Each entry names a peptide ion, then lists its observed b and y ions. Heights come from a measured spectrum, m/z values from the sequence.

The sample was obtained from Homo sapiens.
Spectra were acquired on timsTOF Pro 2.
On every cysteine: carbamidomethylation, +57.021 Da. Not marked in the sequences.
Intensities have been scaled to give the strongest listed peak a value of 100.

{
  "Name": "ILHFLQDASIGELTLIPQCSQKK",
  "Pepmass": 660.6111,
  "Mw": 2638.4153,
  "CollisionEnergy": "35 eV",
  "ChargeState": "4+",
  "peakList": [[988.5244,100,"y8"],[511.3027,82,"b4"],[513.2744,79,"b9(2+)"],[875.4404,79,"y7"],[867.4723,68,"b7"],[624.3868,65,"b5"],[494.7658,41,"y8(2+)"]]
}

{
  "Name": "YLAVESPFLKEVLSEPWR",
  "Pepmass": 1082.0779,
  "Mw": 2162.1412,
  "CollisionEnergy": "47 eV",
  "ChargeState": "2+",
  "peakList": [[348.1918,100,"b3"],[277.1547,93,"b2"],[587.2936,89,"y4"],[674.3256,69,"y5"],[458.2510,67,"y3"],[787.4097,53,"y6"],[1143.6157,47,"y9"],[1587.8529,44,"y13"],[663.3348,27,"b6"],[907.4560,27,"b8"],[886.4781,22,"y7"]]
}

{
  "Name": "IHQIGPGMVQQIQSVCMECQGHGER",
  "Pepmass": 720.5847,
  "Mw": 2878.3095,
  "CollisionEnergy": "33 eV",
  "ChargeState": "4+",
  "peakList": [[834.4291,100,"b8"],[498.2419,97,"y4"],[492.2929,91,"b4"],[531.2817,89,"b10(2+)"],[549.3143,88,"b5"],[703.3886,87,"b7"],[725.2870,86,"y12(2+)"],[933.4975,82,"b9"],[555.2634,80,"y5"],[632.2368,75,"y10(2+)"],[361.1830,70,"y3"],[972.3952,70,"y8"],[845.8583,67,"y14(2+)"],[417.7182,65,"b8(2+)"],[683.3220,65,"y6"],[681.7710,62,"y11(2+)"],[486.7012,60,"y8(2+)"],[789.3163,54,"y13(2+)"],[909.8876,51,"y15(2+)"],[973.9169,49,"y16(2+)"],[379.2088,46,"b3"],[595.3110,45,"b11(2+)"],[651.8530,45,"b12(2+)"],[1263.4663,44,"y10"],[467.2524,43,"b9(2+)"],[251.1503,34,"b2"],[843.3526,30,"y7"],[1189.6146,30,"b11"],[1023.4511,26,"y17(2+)"],[352.1979,25,"b7(2+)"],[422.1799,24,"y7(2+)"],[1194.5192,23,"y21(2+)"],[1117.4821,22,"y19(2+)"],[1061.5560,12,"b10"],[1577.6254,11,"y13"],[1103.4357,10,"y9"],[1362.5348,10,"y11"],[1449.5668,10,"y12"]]
}

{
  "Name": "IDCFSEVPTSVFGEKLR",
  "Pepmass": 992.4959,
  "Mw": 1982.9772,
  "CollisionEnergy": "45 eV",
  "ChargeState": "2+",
  "peakList": [[389.1489,100,"b3"],[752.2920,88,"b6"],[1133.6313,71,"y10"],[1448.7744,69,"y13"],[545.3406,66,"y4"],[416.2980,41,"y3"],[536.2173,37,"b4"],[602.3621,36,"y5"],[623.2494,36,"b5"],[851.3604,36,"b7"],[288.2030,22,"y2"],[1232.6997,20,"y11"],[749.4304,19,"y6"],[935.5309,19,"y8"],[1136.4928,19,"b10"],[1036.5786,17,"y9"]]
}

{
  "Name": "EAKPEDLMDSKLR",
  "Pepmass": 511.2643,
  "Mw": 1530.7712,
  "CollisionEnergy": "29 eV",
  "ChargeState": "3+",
  "peakList": [[416.2980,100,"y3"],[749.3975,92,"y6"],[618.3569,77,"y5"],[503.3300,74,"y4"],[666.3530,64,"y11(2+)"],[783.3883,54,"b7"],[670.3043,41,"b6"],[288.2030,32,"y2"],[553.7792,32,"y9(2+)"],[431.7444,31,"y7(2+)"],[602.3055,14,"y10(2+)"]]
}

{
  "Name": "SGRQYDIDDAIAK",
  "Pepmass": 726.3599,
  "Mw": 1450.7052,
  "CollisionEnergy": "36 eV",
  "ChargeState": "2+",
  "peakList": [[1050.4487,100,"b9"],[745.4091,98,"y7"],[331.2340,85,"y3"],[935.4218,80,"b8"],[1234.5698,71,"b11"],[402.2711,67,"y4"],[517.2980,67,"y5"],[707.3107,59,"b6"],[1121.4858,46,"b10"],[592.2838,43,"b5"],[1023.4993,43,"y9"],[1305.6069,18,"b12"],[820.3948,16,"b7"]]
}

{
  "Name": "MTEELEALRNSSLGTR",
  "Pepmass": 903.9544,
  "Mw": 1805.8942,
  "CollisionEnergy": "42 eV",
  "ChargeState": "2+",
  "peakList": [[491.1806,100,"b4"],[733.3073,48,"b6"],[446.2722,43,"y4"],[734.3792,40,"y7"],[620.3362,26,"y6"],[533.3042,16,"y5"],[1474.7206,12,"b13"]]
}

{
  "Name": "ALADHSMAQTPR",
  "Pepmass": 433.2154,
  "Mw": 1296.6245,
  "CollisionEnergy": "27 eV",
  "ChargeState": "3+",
  "peakList": [[464.2269,100,"y8(2+)"],[790.3876,82,"y7"],[572.3151,74,"y5"],[703.3556,72,"y6"],[513.7373,54,"b10(2+)"],[595.2834,54,"b6"],[613.8010,49,"y11(2+)"],[272.1717,33,"y2"],[797.3610,29,"b8"],[373.2194,25,"y3"],[501.2780,21,"y4"],[557.2589,12,"y10(2+)"],[927.4465,10,"y8"]]
}